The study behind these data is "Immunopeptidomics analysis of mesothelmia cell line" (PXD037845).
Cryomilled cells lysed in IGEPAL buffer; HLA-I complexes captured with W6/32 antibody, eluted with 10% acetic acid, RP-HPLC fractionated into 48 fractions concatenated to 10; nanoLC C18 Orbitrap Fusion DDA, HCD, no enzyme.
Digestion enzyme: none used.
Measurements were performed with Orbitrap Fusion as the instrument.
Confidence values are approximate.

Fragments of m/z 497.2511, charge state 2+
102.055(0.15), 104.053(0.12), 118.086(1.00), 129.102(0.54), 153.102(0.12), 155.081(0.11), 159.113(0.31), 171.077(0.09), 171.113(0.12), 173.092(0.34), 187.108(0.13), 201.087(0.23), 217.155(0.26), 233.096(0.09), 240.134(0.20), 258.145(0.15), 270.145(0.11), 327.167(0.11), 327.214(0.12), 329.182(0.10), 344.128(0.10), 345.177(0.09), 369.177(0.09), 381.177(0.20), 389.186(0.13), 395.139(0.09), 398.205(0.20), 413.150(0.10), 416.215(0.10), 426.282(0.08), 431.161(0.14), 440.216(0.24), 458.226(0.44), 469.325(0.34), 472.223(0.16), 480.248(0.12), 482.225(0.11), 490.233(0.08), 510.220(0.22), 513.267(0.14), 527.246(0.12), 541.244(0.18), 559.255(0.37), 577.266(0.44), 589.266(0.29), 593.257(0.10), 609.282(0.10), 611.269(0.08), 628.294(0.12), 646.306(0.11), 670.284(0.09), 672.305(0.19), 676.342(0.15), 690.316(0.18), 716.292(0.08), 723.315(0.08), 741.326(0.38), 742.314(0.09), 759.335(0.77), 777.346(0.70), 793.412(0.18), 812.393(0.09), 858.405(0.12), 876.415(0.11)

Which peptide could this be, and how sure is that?
AEKEMTSVV, almost certain

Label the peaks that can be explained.
imm. E 102.055
imm. M 104.053
y1 118.086
internal SV-CO 159.113
a2 173.092
internal SV 187.108
b2 201.087
y2 217.155
internal MT 233.096
internal EK-H2O 240.134
internal EK 258.145
b3 329.182
internal KEM 389.186
b4-H2O 440.216
b4 458.226
internal KEMT 490.233
b5 589.266
b6-H2O 672.305
b6 690.316
b7-H2O 759.335
b7 777.346
y7 793.412
b8-H2O 858.405
b8 876.415